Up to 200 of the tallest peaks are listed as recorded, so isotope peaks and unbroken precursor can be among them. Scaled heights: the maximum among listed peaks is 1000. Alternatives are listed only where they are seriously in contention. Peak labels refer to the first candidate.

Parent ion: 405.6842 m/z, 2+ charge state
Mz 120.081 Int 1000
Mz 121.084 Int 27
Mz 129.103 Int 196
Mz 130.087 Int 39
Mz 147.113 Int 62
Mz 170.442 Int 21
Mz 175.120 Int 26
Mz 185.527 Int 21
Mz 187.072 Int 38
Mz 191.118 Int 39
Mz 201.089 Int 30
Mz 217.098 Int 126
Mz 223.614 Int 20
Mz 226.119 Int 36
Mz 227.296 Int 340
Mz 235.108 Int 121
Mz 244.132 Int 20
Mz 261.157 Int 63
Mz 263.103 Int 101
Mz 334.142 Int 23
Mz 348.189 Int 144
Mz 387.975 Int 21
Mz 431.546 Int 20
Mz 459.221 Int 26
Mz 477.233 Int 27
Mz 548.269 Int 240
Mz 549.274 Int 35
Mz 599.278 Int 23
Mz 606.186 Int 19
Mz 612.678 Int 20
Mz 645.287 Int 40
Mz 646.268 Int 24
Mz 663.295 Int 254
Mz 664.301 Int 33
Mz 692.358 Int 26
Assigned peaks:
| m/z | ion |
|---|---|
| 147.11 | y1 |
| 261.16 | y2 |
| 348.19 | y3 |
| 477.23 | y4 |
| 548.27 | y5 |
| 663.30 | y6 |
| 263.10 | b2 |
| 334.14 | b3 |
| 129.10 | y1-H2O |
| 130.09 | y1-NH3 |
| 244.13 | y2-NH3 |
| 459.22 | y4-H2O |
| 645.29 | y6-H2O |
| 646.27 | y6-NH3 |
| 235.11 | a2 |
| 187.07 | int DA |
| 201.09 | int AE |
| 120.08 | imm. F |
| 121.08 | imm. F 13C |
| 549.27 | y5 13C |
| 664.30 | y6 13C |
Peptide matches: {"FDAESNK": 0.99}
Modified residues: none
Precursor error: -2.1 ppm
Explained intensity: 77%
Bond coverage: 6 of 6

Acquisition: The material is from Arabidopsis thaliana. Conditions of this sample: strain: Col-0; material: seedlings, 7-day-old; extract: streptavidin pull-down of biotinylated proteins, on-bead trypsin digest. Peptides were generated by digestion with trypsin. Instrument: Orbitrap Exploris 480; fragmentation: HCD.